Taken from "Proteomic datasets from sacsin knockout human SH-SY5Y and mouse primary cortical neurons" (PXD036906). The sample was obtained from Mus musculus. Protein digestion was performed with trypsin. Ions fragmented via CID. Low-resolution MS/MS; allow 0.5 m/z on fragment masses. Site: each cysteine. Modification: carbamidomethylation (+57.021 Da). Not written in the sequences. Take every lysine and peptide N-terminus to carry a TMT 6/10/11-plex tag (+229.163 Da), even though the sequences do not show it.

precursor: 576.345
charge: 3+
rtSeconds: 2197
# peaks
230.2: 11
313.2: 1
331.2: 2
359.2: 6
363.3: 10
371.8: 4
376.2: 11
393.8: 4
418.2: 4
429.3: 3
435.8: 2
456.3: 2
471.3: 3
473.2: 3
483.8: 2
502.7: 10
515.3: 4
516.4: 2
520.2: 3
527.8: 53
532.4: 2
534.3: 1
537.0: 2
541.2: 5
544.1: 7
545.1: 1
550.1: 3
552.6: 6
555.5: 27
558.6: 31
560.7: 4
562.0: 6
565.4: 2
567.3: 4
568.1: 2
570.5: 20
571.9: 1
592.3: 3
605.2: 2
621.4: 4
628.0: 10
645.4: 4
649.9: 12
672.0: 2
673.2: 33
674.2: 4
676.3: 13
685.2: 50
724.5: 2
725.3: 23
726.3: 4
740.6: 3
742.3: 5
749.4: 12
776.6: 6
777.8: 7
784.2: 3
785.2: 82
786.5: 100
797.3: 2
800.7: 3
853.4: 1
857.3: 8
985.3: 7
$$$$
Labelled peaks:
376.2: y1 +K
645.4: y3 +LR
742.3: y4 +P
435.8: y5²⁺ +Q
471.3: y6²⁺ +A
527.8: y7²⁺ +L
592.3: y8²⁺ +E
628.0: y9²⁺ +A
685.2: y10²⁺ +N
473.2: b2 +EN
544.1: b3 +A
673.2: b4 +E
786.5: b5 +L
393.8: b5²⁺
857.3: b6 +A
985.3: b7 +Q
725.3: y4-NH3
570.5: precursor-H2O³⁺
545.1: b3 M+1
674.2: b4 M+1
726.3: y4-NH3 M+1
Peptide: ENAELAQPLRK, probability 99%
Molecular formula: C70[13C]8H133N19[15N]2O22
Theoretical neutral mass: 1726.0143 Da
Matched intensity: 53%
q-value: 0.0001
Source protein: Afadin (Afdn, Q9QZQ1)
Position in protein: 993-1003
Taxon: Mus musculus
Residues whose order the peaks leave open: L9-R10